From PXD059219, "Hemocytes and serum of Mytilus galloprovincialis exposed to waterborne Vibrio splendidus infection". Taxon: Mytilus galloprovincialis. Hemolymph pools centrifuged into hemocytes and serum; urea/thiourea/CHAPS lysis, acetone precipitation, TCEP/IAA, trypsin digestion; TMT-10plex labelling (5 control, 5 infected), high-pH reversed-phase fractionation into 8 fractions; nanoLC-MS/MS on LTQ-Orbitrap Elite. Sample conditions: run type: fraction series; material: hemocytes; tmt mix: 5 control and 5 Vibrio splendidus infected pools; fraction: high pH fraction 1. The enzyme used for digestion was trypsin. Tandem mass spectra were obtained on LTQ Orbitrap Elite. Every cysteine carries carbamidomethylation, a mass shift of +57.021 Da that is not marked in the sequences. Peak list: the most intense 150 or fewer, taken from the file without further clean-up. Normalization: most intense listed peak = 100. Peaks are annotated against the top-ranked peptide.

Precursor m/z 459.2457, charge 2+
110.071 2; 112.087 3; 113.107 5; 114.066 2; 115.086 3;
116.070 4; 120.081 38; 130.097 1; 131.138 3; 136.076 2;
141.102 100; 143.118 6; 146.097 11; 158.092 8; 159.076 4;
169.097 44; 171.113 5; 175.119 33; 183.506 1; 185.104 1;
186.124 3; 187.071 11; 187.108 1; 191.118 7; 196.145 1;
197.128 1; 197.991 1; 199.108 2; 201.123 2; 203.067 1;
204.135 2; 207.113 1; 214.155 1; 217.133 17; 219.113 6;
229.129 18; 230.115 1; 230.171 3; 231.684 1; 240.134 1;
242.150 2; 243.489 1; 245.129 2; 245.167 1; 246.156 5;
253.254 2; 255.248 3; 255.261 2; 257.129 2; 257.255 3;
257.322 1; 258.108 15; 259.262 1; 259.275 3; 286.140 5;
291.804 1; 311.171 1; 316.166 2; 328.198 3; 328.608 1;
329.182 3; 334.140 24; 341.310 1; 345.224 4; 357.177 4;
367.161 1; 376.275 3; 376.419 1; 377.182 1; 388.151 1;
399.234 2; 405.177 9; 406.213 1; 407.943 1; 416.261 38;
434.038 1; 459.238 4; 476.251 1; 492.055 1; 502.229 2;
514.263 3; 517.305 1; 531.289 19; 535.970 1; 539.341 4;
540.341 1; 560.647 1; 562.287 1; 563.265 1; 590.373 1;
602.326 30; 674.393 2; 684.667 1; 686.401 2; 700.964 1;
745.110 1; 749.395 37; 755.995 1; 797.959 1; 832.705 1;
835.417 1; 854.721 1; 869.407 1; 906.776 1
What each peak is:
112.087 → imm R-NH3
120.081 → imm F
141.102 → a2+
143.118 → AV-CO internal
158.092 → y1-NH3+
159.076 → AD-CO internal
169.097 → b2+
171.113 → AV internal
175.119 → y1+
187.071 → AD internal
191.118 → AF-CO internal
219.113 → AF internal
229.129 → y2-NH3+
242.150 → AVA internal
246.156 → y2+
258.108 → ADA internal
286.140 → DAV internal
316.166 → b3+
328.198 → y3-NH3+
334.140 → FAD internal
345.224 → y3+
357.177 → ADAV internal
399.234 → y4-NH3+
405.177 → AFAD internal
416.261 → y4+
502.229 → b5+
514.263 → y5-NH3+
531.289 → y5+
602.326 → y6+
749.395 → y7+
ID: [+26.0157]-AAFADAVAR
Est. probability: 85%
Next best: something unlisted, 15%
PTMs: an acetaldehyde adduct on the N-terminus
Precursor mass error: +0.2 ppm
Intensity explained: 77%
Bond coverage: 7 of 8
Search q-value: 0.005
From protein: Far upstream element-binding protein (MGAL_10B027877, A0A8B6FWW3)
Organism: Mytilus galloprovincialis